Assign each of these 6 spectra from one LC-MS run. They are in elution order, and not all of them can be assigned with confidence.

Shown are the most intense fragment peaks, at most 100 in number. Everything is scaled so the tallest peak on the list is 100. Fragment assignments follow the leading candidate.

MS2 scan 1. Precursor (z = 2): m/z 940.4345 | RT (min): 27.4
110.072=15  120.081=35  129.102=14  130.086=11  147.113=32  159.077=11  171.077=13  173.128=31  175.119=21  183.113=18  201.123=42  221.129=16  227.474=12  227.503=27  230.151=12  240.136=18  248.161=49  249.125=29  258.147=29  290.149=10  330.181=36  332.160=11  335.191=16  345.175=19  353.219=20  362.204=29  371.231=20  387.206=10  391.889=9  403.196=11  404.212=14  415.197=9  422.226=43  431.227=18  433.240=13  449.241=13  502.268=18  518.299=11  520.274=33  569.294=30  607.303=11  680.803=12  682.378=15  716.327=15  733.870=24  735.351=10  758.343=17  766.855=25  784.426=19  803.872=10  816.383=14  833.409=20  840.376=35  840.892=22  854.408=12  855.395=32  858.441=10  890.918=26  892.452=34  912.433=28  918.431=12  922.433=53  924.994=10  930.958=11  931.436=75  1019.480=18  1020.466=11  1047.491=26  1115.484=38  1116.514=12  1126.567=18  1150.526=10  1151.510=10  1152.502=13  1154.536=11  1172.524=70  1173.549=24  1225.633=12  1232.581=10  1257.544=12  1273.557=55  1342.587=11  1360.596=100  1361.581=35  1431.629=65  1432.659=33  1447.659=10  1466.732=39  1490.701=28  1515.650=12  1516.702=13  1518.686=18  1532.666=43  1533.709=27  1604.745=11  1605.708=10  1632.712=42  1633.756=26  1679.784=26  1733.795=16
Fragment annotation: [(147.113, "y1 +K"), (248.161, "y2 +T"), (362.204, "y3 +N"), (433.240, "y4 +A"), (758.343, "y7 +SE[Cation:Na]S"), (855.395, "y8 +P"), (1115.484, "y10 +PY"), (1172.524, "y11 +G"), (1273.557, "y12 +T"), (680.803, "y13^2 +S"), (1431.629, "y14 +A"), (716.327, "y14^2"), (1532.666, "y15 +T"), (766.855, "y15^2"), (1679.784, "y16 +F"), (840.376, "y16^2"), (890.918, "y17^2 +T"), (201.123, "b2 +VT"), (449.241, "b4 +FT"), (520.274, "b5 +A"), (607.303, "b6 +S"), (1360.596, "b13"), (1447.659, "b14 +S"), (1518.686, "b15 +A"), (1632.712, "b16 +N"), (1733.795, "b17 +T"), (129.102, "y1-H2O"), (130.086, "y1-NH3"), (230.151, "y2-H2O"), (345.175, "y3-NH3"), (1515.650, "y15-NH3"), (183.113, "b2-H2O"), (330.181, "b3-H2O"), (431.227, "b4-H2O"), (502.268, "b5-H2O"), (1342.587, "b13-H2O"), (173.128, "a2"), (931.436, "precursor-H2O^2"), (159.077, "internal-AS"), (221.129, "internal-TF-CO"), (249.125, "internal-TF"), (415.197, "internal-GPYP"), (120.081, "immonium F")]
Peptide candidates: {"VTFTASTGPYPSESANTK and a sodium ion in place of a proton (+21.982 Da), position not fixed by the fragments": "very likely"}
Species: Bos taurus

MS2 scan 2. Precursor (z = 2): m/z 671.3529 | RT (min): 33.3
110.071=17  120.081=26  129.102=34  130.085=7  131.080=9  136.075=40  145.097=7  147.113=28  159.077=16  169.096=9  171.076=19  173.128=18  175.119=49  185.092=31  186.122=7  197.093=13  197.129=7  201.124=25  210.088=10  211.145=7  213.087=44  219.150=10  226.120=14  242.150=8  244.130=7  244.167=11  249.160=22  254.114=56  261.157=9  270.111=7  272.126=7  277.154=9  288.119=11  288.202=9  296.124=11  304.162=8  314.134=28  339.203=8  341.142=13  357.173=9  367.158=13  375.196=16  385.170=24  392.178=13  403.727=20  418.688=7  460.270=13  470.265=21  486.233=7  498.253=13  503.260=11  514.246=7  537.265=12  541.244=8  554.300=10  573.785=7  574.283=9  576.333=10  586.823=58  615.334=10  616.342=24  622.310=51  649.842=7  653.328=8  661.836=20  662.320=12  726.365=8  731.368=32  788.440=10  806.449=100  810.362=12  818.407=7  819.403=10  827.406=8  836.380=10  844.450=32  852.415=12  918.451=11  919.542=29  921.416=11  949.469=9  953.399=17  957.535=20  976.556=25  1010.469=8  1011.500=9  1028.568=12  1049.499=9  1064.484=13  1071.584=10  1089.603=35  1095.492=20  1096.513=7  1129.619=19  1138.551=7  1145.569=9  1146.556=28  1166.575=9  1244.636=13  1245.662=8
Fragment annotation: [(147.113, "y1 +K"), (261.157, "y2 +N"), (375.196, "y3 +N"), (503.260, "y4 +Q"), (616.342, "y5 +L"), (731.368, "y6 +D"), (844.450, "y7 +L"), (957.535, "y8 +L"), (1028.568, "y9 +A"), (1129.619, "y10 +T"), (1244.636, "y11 +D"), (213.087, "b2 +PD"), (314.134, "b3 +T"), (385.170, "b4 +A"), (498.253, "b5 +L"), (726.365, "b7 +LD"), (129.102, "y1-H2O"), (130.085, "y1-NH3"), (244.130, "y2-NH3"), (486.233, "y4-NH3"), (470.265, "y8-H2O^2"), (296.124, "b3-H2O"), (367.158, "b4-H2O"), (185.092, "a2"), (357.173, "a4"), (288.119, "internal-DTA")]
Peptide candidates: {"PDTALLDLQNNK": "near certain"}
Chemical formula: C57H96N16O21
Backbone bonds with an ion: 11 of 11
Species: Bos taurus

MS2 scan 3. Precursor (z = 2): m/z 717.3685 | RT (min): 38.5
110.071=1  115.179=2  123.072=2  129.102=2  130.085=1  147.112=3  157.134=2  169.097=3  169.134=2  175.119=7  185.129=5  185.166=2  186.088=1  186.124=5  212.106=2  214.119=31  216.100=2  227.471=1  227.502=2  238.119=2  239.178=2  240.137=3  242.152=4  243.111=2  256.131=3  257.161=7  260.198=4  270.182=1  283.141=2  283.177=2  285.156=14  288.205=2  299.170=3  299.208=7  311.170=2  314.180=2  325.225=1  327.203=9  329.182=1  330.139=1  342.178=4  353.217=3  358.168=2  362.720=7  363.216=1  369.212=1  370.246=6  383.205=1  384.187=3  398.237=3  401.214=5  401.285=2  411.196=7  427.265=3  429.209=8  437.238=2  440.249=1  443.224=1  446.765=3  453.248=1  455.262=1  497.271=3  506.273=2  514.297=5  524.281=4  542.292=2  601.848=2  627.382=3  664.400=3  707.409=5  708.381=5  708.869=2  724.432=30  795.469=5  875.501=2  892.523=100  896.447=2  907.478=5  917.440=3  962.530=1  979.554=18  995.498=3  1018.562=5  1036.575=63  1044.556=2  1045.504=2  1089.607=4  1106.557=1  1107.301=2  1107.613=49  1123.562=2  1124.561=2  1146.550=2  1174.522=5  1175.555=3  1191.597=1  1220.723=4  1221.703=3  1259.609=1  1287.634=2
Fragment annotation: [(147.112, "y1 +K"), (260.198, "y2 +L"), (896.447, "y7"), (995.498, "y8 +V"), (1123.562, "y9 +Q"), (212.106, "b3 +GGP"), (311.170, "b4 +V"), (917.440, "b9"), (1045.504, "b10 +Q"), (1174.522, "b11 +E"), (1287.634, "b12 +L"), (129.102, "y1-H2O"), (130.085, "y1-NH3"), (283.177, "a4"), (1146.550, "a11"), (1124.561, "y9 13C")]
Peptide candidates: {"GGPVQVLEDQELK plus a sodium ion in place of a proton (+21.982 Da), site not determined": "long shot"}

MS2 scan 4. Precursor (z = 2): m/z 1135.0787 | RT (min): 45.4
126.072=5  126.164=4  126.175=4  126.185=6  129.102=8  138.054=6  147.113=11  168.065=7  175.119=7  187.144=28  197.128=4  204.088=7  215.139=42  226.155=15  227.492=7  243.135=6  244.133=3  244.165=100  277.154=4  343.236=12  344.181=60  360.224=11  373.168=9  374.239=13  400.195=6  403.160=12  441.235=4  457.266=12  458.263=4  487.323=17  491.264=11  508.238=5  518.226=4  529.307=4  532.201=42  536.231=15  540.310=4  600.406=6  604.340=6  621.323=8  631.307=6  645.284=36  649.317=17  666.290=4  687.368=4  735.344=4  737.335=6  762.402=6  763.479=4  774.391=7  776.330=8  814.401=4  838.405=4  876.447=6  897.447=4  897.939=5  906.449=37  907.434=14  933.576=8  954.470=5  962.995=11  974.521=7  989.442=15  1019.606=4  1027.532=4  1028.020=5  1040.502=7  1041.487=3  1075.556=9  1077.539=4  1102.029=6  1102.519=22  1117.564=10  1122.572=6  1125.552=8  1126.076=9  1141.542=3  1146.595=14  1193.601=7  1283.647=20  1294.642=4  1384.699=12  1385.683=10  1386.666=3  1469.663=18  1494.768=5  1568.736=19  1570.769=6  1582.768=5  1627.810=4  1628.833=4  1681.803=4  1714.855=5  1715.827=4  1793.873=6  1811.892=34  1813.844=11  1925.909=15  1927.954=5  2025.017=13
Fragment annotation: [(147.113, "y1 +K"), (244.165, "y2 +P"), (343.236, "y3 +V"), (529.307, "y5 +GE"), (687.368, "y7 +SA"), (774.391, "y8 +S"), (974.521, "y10 +SL"), (1075.556, "y11 +T"), (1146.595, "y12 +A"), (1283.647, "y13 +H"), (1384.699, "y14 +T"), (1570.769, "y15 +W"), (1627.810, "y16 +G"), (814.401, "y16^2"), (1714.855, "y17 +S"), (1811.892, "y18 +P"), (906.449, "y18^2"), (962.995, "y19^2 +L"), (1027.532, "y20^2 +E"), (215.139, "b2 +TL"), (344.181, "b3 +E"), (457.266, "b4 +L"), (1122.572, "b10"), (1193.601, "b11 +A"), (1294.642, "b12 +T"), (1494.768, "b14 +SL"), (1925.909, "b19"), (2025.017, "b20 +V"), (129.102, "y1-H2O"), (226.155, "y2-H2O"), (1793.873, "y18-H2O"), (897.447, "y18-H2O^2"), (897.939, "y18-NH3^2"), (197.128, "b2-H2O"), (954.470, "b19-H2O^2"), (187.144, "a2"), (1125.552, "precursor-H2O^2"), (1126.076, "precursor-NH3^2"), (243.135, "internal-LE")]
Peptide candidates: {"TLELPSGWTHATSLSSAGEVPK with an M+1 precursor": "near certain"}
Chemical formula: C100H158N26O34
Backbone bonds with an ion: 17 of 21
Species: Bos taurus

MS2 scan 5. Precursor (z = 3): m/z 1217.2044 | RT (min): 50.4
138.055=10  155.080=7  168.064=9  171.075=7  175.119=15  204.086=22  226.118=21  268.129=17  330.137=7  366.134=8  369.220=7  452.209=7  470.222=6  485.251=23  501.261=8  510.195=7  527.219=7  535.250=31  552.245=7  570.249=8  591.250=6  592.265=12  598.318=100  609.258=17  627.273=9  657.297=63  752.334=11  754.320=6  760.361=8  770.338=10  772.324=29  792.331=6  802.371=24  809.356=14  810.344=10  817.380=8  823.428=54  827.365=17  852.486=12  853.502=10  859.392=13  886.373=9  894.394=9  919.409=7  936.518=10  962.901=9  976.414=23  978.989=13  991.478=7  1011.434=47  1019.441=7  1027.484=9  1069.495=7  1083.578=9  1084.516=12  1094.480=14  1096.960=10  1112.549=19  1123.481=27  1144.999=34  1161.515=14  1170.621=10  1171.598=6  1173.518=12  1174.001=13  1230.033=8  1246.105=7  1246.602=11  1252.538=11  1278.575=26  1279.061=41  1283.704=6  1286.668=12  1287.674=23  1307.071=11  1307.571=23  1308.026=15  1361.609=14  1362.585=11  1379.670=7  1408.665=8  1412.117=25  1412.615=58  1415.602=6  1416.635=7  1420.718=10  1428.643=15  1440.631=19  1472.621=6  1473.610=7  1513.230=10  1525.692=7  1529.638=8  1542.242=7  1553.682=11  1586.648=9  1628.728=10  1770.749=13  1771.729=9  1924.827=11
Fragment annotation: [(175.119, "y1 +R"), (485.251, "y3 +FY"), (657.297, "y5 +GD"), (772.324, "y6 +D"), (919.409, "y7 +F"), (976.414, "y8 +G"), (1123.481, "y9 +F"), (1252.538, "y10 +E"), (1415.602, "y11 +Y"), (1472.621, "y12 +G"), (1529.638, "y13 +G"), (1586.648, "y14 +G"), (1770.749, "y16 +PS"), (1924.827, "y18 +PG"), (962.901, "y18^2"), (1011.434, "y19^2 +P"), (1144.999, "y22^2 +PP[Oxidation]G"), (1173.518, "y23^2 +G"), (1230.033, "y24^2 +P[Oxidation]"), (1278.575, "y25^2 +P"), (1307.071, "y26^2 +G"), (1412.117, "y28^2 +PP[Oxidation]"), (1440.631, "y29^2 +G"), (330.137, "b4"), (770.338, "b9"), (827.365, "b10 +G"), (1094.480, "b13 +PP[Oxidation]G"), (1361.609, "b16 +PP[Oxidation]G"), (1628.728, "b19 +PP[Oxidation]G"), (754.320, "y6-H2O"), (527.219, "b6-H2O"), (752.334, "b9-H2O"), (809.356, "b10-H2O"), (810.344, "b10-NH3"), (1019.441, "b12-H2O"), (1553.682, "b18-H2O"), (226.118, "internal-GPA"), (268.129, "internal-GPP[Oxidation]"), (535.250, "internal-PP[Oxidation]GPP[Oxidation]G"), (1307.571, "y26^2 13C"), (1412.615, "y28^2 13C")]
Peptide candidates: {"GSQGSQGPAGPP[Oxidation]GPP[Oxidation]GPP[Oxidation]GPPGPSGGGYEFGFDGDFYR": "likely"}

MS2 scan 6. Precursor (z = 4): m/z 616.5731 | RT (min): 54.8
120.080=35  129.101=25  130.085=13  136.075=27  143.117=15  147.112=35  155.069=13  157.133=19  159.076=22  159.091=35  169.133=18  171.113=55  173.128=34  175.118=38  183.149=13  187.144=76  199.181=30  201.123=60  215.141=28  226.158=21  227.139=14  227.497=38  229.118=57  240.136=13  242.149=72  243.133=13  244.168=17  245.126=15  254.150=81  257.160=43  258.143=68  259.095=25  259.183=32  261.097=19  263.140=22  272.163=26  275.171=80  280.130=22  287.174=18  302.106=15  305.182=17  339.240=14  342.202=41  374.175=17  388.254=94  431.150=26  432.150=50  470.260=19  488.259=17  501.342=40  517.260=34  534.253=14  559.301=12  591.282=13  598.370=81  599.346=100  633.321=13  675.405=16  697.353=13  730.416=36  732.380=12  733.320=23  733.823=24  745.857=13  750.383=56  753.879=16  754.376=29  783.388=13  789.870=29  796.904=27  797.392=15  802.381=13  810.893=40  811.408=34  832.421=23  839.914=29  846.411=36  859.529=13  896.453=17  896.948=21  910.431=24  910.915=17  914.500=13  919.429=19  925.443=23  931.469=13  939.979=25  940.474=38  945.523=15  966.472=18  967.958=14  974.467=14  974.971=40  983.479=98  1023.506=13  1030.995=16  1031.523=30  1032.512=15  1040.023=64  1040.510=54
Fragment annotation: [(147.112, "y1 +K"), (275.171, "y2 +Q"), (388.254, "y3 +L"), (501.342, "y4 +I"), (730.416, "y6 +ND"), (839.914, "y14^2"), (896.453, "y15^2 +L"), (939.979, "y16^2 +S"), (983.479, "y17^2 +S"), (1040.023, "y18^2 +I"), (171.113, "b2 +IG"), (272.163, "b3 +T"), (129.101, "y1-H2O"), (130.085, "y1-NH3"), (257.160, "y2-H2O"), (258.143, "y2-NH3"), (599.346, "y5-NH3"), (470.260, "y8-H2O^2"), (931.469, "y16-NH3^2"), (974.467, "y17-H2O^2"), (974.971, "y17-NH3^2"), (1031.523, "y18-NH3^2"), (254.150, "b3-H2O"), (143.117, "a2"), (244.168, "a3"), (342.202, "internal-DIL"), (896.948, "y15^2 13C"), (940.474, "y16^2 13C")]
Peptide candidates: {"IGTIISSLNENLVNNLNDILQK with a calcium ion in place of two protons (+37.947 Da); the site is not settled": "very likely"}
Species: Bos taurus

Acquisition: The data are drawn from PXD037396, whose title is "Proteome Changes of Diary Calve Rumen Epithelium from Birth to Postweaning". The biological source of the sample is Bos taurus. Conditions of this sample: strain: Holstein; material: rumen epithelium. Protein cleavage by trypsin. The fragmentation method was HCD, and the measurements were made on Q Exactive HF.